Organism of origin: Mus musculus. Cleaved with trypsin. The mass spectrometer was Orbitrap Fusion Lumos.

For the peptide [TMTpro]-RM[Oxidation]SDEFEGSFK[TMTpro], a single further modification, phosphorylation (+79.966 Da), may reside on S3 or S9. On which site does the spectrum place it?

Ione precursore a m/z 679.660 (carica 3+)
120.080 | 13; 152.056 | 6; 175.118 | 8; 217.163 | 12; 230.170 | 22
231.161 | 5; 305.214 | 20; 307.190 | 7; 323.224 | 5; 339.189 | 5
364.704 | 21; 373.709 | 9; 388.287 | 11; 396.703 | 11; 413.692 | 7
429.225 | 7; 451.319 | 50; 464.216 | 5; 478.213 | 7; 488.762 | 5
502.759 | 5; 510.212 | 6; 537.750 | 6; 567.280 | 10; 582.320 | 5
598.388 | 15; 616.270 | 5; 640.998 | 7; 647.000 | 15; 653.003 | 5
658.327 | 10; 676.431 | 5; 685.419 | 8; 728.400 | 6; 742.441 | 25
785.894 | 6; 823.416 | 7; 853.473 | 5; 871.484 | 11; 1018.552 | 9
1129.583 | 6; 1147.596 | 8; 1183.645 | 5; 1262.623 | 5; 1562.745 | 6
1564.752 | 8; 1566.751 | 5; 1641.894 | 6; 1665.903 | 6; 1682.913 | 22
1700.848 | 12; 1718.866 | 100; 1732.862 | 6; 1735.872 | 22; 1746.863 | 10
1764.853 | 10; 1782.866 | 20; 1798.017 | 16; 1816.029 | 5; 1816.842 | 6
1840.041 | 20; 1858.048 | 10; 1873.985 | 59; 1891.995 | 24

With the modification on S3 there is a fit to y4 at 742.441, y5 at 871.484 and y6 at 1018.552; with it on S9 there is not. The site is S3, and the peptide is written [TMTpro]-RM[Oxidation]S[Phospho]DEFEGSFK[TMTpro].

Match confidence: firm, 99%
Fragment matches: 451.319 is y1, 598.388 is y2, 685.419 is y3, 742.441 is y4, 871.484 is y5, 1018.552 is y6, 1147.596 is y7, 1262.623 is y8, 231.161 is b1^2, 510.212 is b5^2, 853.473 is y5-H2O, 1129.583 is y7-H2O, 339.189 is b3-H3PO4^2, 396.703 is b4-H3PO4^2, 647.000 is p-H3PO4^3, 658.327 is p-CH4SO^3, 120.080 is imm. F, 305.214 is cleaved tag